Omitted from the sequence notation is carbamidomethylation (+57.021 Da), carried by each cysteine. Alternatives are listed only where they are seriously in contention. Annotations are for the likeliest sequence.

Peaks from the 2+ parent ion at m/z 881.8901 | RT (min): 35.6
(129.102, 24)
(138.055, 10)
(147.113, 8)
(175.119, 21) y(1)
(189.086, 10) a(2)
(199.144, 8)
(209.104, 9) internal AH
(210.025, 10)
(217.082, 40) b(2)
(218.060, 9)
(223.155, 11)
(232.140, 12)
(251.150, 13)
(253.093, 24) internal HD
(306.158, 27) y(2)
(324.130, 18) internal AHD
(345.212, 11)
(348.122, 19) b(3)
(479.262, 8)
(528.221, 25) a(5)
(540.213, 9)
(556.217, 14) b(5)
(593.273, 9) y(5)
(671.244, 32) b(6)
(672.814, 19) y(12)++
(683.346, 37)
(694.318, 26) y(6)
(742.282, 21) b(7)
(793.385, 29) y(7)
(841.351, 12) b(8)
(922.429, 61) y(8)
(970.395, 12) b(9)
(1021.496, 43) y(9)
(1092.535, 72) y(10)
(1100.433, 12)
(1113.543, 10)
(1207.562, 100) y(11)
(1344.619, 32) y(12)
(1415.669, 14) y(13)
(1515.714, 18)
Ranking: {"SEMAHDAVEVTSAEMR": "99%"}
PTMs: none; Elemental formula: C70H115N21O28S2; Monoisotopic mass: 1761.7662 Da; Share of listed intensity explained: 77%; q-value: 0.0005; Protein: Uncharacterized protein (JEQ12_019975, A0A6P3TAY9); Order taken from the database: S1-E2, S12-E14

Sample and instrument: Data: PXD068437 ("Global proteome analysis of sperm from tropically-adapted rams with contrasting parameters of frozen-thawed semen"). The sample was sourced from Ovis aries. The sample: strain: hair sheep. The proteins underwent trypsin digestion. Analysis was carried out on Q Exactive Plus.